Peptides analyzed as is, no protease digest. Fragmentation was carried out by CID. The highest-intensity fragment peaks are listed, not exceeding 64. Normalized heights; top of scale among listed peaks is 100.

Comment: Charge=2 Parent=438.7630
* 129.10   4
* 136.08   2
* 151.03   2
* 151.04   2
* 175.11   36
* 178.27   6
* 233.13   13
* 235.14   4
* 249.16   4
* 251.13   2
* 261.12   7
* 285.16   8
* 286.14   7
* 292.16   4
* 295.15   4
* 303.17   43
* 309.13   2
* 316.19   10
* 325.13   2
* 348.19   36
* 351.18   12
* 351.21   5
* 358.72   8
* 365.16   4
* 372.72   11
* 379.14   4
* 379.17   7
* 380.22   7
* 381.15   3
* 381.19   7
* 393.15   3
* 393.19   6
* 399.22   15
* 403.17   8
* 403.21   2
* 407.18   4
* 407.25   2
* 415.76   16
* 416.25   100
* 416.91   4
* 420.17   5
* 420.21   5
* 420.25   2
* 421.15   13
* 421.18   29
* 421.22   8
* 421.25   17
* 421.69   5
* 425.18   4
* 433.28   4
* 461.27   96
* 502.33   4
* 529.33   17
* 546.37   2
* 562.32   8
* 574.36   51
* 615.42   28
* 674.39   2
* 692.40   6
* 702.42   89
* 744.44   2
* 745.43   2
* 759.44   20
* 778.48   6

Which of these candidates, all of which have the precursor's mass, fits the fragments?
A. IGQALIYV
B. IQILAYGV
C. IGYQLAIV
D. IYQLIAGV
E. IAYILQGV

The answer is E. b and y ions that find a matching peak: 1 for A, 3 for B, 1 for C, 3 for D and 10 for E.

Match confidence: confident
Assigned peaks: 136.08 (immonium Y), 175.11 (y2), 285.16 (y3-H2O), 286.14 (y3-NH3), 303.17 (y3), 348.19 (b3), 399.22 (y4-NH3), 416.25 (y4), 433.28 (a4), 461.27 (b4), 529.33 (y5), 546.37 (a5), 574.36 (b5), 692.40 (y6), 702.42 (b6), 759.44 (b7)